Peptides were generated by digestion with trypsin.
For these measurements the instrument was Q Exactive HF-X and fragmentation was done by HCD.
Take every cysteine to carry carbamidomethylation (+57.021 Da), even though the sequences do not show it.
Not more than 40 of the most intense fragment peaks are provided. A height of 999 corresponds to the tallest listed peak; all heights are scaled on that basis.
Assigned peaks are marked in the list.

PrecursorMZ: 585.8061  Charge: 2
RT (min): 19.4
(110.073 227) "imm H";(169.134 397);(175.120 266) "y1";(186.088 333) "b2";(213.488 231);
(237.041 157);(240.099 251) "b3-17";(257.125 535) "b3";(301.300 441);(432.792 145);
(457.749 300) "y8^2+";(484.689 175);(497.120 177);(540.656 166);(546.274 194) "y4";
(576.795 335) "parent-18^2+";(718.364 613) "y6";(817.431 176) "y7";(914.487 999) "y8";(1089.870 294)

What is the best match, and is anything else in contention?
QGAPVTASHFR
Assignment confidence: 0.99
Alternative assignments: nothing close

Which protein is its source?
Cartilage intermediate layer protein 2 (CILP2, Q8IUL8), residues 888 to 898.

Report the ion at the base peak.
You are looking at y8 at m/z 914.487, which corresponds to the last 8 residues (PVTASHFR), charge 1+.